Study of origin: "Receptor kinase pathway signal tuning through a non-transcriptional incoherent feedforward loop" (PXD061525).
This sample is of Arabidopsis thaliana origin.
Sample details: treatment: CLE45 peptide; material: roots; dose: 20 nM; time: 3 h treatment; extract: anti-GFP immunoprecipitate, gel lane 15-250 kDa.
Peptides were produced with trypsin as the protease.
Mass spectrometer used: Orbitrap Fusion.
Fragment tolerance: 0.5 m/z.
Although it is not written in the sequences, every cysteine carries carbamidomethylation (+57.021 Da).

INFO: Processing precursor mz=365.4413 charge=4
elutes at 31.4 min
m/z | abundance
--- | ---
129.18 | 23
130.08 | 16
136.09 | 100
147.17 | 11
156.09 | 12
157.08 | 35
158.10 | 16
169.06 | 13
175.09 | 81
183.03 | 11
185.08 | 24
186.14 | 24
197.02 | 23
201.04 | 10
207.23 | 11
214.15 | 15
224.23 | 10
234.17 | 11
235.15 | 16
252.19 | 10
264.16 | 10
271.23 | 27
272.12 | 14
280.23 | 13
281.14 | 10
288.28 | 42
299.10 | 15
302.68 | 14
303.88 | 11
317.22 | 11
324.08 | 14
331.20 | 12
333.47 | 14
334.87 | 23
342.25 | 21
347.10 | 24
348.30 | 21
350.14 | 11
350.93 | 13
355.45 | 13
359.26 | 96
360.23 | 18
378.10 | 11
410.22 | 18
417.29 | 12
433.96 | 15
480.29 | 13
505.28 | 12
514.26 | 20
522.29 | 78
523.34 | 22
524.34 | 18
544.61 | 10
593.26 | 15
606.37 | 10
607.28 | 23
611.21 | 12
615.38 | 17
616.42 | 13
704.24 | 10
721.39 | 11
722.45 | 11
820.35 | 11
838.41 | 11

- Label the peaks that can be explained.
  136.09 -> imm. Y; 359.26 -> y3; 175.09 -> y1; 522.29 -> y4 or b6; 288.28 -> y2; 157.08 -> y1-H2O; 271.23 -> b3 or y2-NH3; 186.14 -> a2; 342.25 -> y3-NH3; 360.23 -> y3 13C; 214.15 -> b2; 505.28 -> b6-NH3 or y4-NH3; 838.41 -> b9

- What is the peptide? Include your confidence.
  {"VNGGGHTSQVYAIR": "99%"}

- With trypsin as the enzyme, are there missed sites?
  Missed cleavages: none.